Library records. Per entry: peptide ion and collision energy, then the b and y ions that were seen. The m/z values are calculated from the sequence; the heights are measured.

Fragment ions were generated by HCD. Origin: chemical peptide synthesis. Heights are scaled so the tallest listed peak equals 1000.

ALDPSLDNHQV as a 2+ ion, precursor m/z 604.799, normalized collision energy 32
Mz:118.086; I:13; ann:y_1
Mz:185.128; I:654; ann:b_2
Mz:246.145; I:58; ann:y_2
Mz:300.155; I:341; ann:b_3
Mz:383.204; I:211; ann:y_3
Mz:406.698; I:15; ann:y_7++
Mz:455.225; I:776; ann:y_8++
Mz:484.240; I:15; ann:b_5
Mz:497.247; I:185; ann:y_4
Mz:512.738; I:89; ann:y_9++
Mz:597.324; I:18; ann:b_6
Mz:612.274; I:333; ann:y_5
Mz:725.358; I:268; ann:y_6
Mz:812.390; I:446; ann:y_7
Mz:909.442; I:1000; ann:y_8
Mz:1024.469; I:313; ann:y_9

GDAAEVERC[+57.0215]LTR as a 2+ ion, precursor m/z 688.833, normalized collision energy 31
Mz:173.056; I:17; ann:b_2
Mz:175.119; I:101; ann:y_1
Mz:244.093; I:81; ann:b_3
Mz:276.167; I:18; ann:y_2
Mz:315.130; I:29; ann:b_4
Mz:389.251; I:12; ann:y_3
Mz:444.173; I:28; ann:b_5
Mz:467.250; I:84; ann:y_7++
Mz:531.772; I:7; ann:y_8++
Mz:543.241; I:13; ann:b_6
Mz:549.281; I:33; ann:y_4
Mz:567.290; I:13; ann:y_9++
Mz:601.777; I:7; ann:b_11++
Mz:602.809; I:1000; ann:y_10++
Mz:660.322; I:8; ann:y_11++
Mz:672.284; I:6; ann:b_7
Mz:705.382; I:12; ann:y_5
Mz:828.385; I:16; ann:b_8
Mz:834.425; I:4; ann:y_6
Mz:988.415; I:12; ann:b_9
Mz:1062.536; I:5; ann:y_8
Mz:1101.499; I:20; ann:b_10
Mz:1202.547; I:38; ann:b_11

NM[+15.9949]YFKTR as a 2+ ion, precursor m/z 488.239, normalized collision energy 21
Mz:175.119; I:113; ann:y_1
Mz:262.086; I:626; ann:b_2
Mz:276.167; I:179; ann:y_2
Mz:276.169; I:179; ann:y_4++
Mz:357.700; I:30; ann:y_5++
Mz:404.262; I:177; ann:y_3
Mz:425.149; I:169; ann:b_3
Mz:431.218; I:376; ann:y_6++
Mz:551.330; I:337; ann:y_4
Mz:572.217; I:82; ann:b_4
Mz:700.312; I:26; ann:b_5
Mz:714.393; I:1000; ann:y_5
Mz:801.360; I:32; ann:b_6